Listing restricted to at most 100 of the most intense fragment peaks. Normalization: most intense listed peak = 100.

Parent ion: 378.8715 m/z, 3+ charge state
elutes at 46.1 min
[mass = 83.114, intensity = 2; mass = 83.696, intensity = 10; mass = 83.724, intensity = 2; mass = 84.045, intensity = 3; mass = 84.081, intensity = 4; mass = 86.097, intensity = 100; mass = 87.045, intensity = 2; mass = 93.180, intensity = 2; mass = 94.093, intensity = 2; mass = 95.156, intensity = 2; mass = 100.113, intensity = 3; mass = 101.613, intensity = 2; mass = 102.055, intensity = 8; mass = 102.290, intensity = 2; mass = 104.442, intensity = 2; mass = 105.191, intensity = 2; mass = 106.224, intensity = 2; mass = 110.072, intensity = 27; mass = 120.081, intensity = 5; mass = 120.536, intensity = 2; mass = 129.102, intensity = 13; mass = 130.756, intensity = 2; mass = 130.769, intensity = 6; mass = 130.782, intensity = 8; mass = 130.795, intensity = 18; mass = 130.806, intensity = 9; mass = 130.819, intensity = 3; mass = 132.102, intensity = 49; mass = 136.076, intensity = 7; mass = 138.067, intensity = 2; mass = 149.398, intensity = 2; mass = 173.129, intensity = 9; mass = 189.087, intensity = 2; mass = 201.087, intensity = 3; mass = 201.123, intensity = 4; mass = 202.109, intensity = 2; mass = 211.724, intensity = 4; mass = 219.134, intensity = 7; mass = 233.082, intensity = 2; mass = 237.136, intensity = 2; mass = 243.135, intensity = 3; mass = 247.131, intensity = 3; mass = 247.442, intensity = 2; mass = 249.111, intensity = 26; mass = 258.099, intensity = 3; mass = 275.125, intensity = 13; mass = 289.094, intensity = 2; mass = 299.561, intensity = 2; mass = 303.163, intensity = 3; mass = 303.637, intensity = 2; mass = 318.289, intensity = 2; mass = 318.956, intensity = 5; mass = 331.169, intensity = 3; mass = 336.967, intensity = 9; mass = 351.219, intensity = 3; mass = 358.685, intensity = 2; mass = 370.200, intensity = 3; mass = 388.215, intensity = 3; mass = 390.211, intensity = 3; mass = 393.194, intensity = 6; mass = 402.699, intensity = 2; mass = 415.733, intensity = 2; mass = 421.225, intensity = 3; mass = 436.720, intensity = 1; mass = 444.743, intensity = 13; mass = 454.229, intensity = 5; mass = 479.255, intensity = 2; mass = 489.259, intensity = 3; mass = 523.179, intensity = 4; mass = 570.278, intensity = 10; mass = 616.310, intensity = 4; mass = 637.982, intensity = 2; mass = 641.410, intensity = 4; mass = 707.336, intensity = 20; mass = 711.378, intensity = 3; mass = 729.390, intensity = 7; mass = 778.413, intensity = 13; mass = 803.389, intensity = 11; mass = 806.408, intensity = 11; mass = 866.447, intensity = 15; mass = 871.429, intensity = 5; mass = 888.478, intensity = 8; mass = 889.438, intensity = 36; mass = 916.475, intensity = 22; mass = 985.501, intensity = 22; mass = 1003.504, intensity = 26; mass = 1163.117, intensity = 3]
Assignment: HHIGDRSLSL [almost certain]
Formula: C48H79N17O15; Calculated monoisotopic mass: 1133.5942 Da; Precursor error: -1.3 ppm; Explained intensity: 45%; Bonds covered: 6 of 9; From protein: Nck-associated protein 1 (NCKAP1, Q9Y2A7); Location: 589-598; Organism: Homo sapiens; Measured neutral mass: 1133.593 Da; Order not fixed by the main ion series: G4-R6
Assignments:
86.097: L/I immonium
110.072: H immonium
132.102: y1
138.067: b2²⁺
201.123: y2-H2O
219.134: y2
247.131: a2
275.125: b2
358.685: b6²⁺
370.200: b3-H2O
388.215: b3
393.194: b7-H2O²⁺
729.390: y7-H2O
803.389: b7
888.478: a8
916.475: b8
985.501: b9-H2O
1003.504: b9

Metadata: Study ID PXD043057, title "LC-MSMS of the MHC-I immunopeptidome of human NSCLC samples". Sample from Homo sapiens. The sample: material: lung tumor tissue; clinical group: non-small cell lung carcinoma; extract: MHC class I immunoprecipitation (W6/32), eluted peptides. Enzyme field: none; sample not digested. The mass spectrometer was orbitrap.